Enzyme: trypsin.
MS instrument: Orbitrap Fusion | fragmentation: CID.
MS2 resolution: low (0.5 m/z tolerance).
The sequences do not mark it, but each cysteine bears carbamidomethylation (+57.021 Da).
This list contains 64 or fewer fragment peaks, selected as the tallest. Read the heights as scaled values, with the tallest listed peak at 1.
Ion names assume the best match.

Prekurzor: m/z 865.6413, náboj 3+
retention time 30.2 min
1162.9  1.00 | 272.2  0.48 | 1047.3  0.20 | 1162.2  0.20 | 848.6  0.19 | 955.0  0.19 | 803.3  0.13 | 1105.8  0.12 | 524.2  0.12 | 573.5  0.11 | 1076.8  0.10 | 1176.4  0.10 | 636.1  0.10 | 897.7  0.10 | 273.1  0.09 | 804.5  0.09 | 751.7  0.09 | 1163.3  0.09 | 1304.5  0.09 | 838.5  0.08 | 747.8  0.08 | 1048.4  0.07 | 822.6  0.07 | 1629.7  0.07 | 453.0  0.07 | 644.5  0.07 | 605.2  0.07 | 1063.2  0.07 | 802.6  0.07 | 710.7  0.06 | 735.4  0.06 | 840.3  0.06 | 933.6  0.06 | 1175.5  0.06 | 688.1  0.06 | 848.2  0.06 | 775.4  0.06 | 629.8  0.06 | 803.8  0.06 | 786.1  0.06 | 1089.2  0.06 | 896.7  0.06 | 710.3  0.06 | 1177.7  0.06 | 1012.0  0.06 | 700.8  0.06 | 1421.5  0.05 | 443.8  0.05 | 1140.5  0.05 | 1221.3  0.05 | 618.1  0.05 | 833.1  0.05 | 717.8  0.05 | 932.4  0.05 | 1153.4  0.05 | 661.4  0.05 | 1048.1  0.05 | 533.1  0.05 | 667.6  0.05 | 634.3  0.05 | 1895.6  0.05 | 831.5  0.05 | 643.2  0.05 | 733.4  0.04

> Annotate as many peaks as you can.
272.2 is y2; 710.3 is b12++; 803.3 is y7; 897.7 is y15++; 932.4 is y8; 1012.0 is b17++; 1047.3 is y9; 1048.1 is y9 M+1; 1076.8 is b18++; 1153.4 is b20-H2O++; 1162.2 is b20++; 1175.5 is b10; 1176.4 is y10; 1304.5 is b11

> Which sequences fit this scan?
NKADEDEEDEEDEDEDDEGDPR (prob. 99%)